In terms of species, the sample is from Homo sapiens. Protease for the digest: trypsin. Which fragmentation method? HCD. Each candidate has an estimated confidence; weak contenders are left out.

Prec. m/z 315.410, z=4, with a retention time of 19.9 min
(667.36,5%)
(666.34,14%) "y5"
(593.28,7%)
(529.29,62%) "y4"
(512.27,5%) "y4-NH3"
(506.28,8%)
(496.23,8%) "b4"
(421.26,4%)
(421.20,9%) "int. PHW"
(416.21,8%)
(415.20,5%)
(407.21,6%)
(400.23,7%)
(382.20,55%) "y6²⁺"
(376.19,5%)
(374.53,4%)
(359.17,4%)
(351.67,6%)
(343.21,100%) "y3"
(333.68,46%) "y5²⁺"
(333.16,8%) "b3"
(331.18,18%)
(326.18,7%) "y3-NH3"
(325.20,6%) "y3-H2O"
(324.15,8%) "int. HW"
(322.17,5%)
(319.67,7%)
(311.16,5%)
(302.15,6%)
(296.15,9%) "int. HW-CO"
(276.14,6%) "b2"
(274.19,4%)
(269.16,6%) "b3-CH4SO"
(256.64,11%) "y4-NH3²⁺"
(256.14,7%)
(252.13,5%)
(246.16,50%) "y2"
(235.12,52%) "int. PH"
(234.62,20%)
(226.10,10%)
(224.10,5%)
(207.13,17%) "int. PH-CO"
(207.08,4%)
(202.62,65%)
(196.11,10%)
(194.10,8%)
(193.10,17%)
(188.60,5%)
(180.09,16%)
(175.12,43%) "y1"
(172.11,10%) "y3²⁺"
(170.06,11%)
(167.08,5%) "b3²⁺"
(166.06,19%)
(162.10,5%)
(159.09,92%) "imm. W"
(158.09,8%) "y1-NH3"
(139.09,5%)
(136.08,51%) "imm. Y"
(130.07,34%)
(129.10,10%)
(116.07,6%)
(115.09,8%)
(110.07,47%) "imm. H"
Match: M(ox)KGYPHWPAR
Match probability: 0.99
Modified residues: oxidation on M1
Monoisotopic mass: 1257.6077 Da
Matched intensity: 65%
Cleavages seen: 8 of 9
Precursor neutral mass: 1257.611 Da
Residues the ladder does not order: M1-K2